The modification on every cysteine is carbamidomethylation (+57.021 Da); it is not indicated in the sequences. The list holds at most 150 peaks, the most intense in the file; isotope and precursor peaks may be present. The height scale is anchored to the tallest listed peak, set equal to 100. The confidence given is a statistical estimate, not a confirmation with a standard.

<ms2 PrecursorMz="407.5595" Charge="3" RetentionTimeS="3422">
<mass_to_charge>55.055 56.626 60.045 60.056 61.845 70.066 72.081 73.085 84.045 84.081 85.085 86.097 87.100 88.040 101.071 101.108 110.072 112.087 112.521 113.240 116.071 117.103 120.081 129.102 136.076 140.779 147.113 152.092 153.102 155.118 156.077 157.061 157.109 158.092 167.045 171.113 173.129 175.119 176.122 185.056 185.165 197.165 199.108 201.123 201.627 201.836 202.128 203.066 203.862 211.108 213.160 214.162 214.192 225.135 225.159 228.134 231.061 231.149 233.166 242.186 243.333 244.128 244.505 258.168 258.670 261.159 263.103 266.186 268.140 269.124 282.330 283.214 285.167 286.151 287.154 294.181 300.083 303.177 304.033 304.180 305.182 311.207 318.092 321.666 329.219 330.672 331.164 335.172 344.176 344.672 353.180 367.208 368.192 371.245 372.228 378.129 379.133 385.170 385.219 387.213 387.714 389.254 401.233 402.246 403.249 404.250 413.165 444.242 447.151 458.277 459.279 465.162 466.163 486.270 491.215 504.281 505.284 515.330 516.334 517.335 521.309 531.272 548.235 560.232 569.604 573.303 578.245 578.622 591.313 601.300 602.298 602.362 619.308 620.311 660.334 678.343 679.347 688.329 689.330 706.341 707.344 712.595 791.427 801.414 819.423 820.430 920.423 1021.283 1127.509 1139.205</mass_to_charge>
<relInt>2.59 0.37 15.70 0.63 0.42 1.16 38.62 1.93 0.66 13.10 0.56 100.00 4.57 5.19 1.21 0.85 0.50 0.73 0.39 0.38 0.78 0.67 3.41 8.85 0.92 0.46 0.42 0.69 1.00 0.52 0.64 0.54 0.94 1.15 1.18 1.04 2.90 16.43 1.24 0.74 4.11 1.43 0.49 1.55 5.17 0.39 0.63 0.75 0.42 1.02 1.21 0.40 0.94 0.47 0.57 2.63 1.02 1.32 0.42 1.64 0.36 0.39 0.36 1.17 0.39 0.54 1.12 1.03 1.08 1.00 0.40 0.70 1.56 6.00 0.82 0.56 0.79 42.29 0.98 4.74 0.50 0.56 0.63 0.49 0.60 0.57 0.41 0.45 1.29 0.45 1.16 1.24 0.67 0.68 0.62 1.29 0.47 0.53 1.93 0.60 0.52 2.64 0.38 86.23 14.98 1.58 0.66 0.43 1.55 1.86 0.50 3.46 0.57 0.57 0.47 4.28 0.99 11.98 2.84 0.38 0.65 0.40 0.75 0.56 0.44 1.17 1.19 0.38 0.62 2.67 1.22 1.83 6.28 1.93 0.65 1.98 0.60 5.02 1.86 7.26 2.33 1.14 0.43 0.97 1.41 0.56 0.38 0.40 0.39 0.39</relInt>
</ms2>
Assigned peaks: 60.045 [imm S], 72.081 [imm V], 73.085 [imm V isotope], 84.045 [imm Q-NH3], 84.081 [imm K-NH3], 85.085 [imm K-NH3 isotope], 86.097 [imm L/I], 87.100 [imm L/I isotope], 88.040 [imm D], 101.071 [imm Q], 101.108 [a1], 112.087 [imm R-NH3], 120.081 [imm F], 152.092 [y2++], 157.109 [y1-H2O], 158.092 [y1-NH3], 173.129 [int. SL-CO], 175.119 [y1], 176.122 [y1 isotope], 185.056 [int. DS-H2O], 185.165 [int. LV-CO], 201.123 [int. SL], 201.627 [y3++], 202.128 [y3++ isotope], 203.066 [int. DS], 213.160 [int. LV], 214.162 [int. LV isotope], 214.192 [a2], 225.159 [b2-NH3], 228.134 [int. VQ], 231.061 [int. DD], 233.166 [int. IF-CO], 242.186 [b2], 244.128 [b4-NH3++], 258.168 [y4++], 258.670 [y4++ isotope], 261.159 [int. IF], 263.103 [int. FD], 285.167 [y2-H2O], 286.151 [y2-NH3], 287.154 [y2-NH3 isotope], 300.083 [int. DDS-H2O], 303.177 [y2], 304.180 [y2 isotope], 305.182 [y2 2nd isotope], 318.092 [int. DDS], 344.672 [b6-H2O++], 371.245 [b3-H2O], 372.228 [b3-NH3], 378.129 [int. FDD], 379.133 [int. FDD isotope], 385.219 [y3-NH3], 389.254 [b3], 402.246 [y3], 403.249 [y3 isotope], 404.250 [y3 2nd isotope], 465.162 [int. FDDS], 466.163 [int. FDDS isotope], 486.270 [b4-H2O], 491.215 [int. IFDD], 504.281 [b4], 505.284 [b4 isotope], 515.330 [y4], 516.334 [y4 isotope], 517.335 [y4 2nd isotope], 591.313 [a5], 601.300 [b5-H2O], 602.298 [b5-H2O isotope], 602.362 [y5], 619.308 [b5], 620.311 [b5 isotope], 678.343 [a6], 679.347 [a6 isotope], 688.329 [b6-H2O], 689.330 [b6-H2O isotope], 706.341 [b6], 707.344 [b6 isotope], 791.427 [a7], 801.414 [b7-H2O], 819.423 [b7], 820.430 [b7 isotope]
Likeliest peptide: KIFDDSLVQR (near certain)
Monoisotopic mass: 1219.6561 Da
Mass error: +0.5 ppm
Bond coverage: 8 of 9
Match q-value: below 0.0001
Protein: Alpha-amylase (CNAG_03146, J9VPG5)
Taxon: Cryptococcus neoformans
Stretches of unproven order: K1-I2

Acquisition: In terms of species, the sample is from Cryptococcus neoformans VNI. Sample details: strain: clinical isolate 2807 (VNI); material: cytoplasmic protein extract of yeast cells; medium: minimal medium. Protease for the digest: trypsin. Acquired on Q Exactive HF.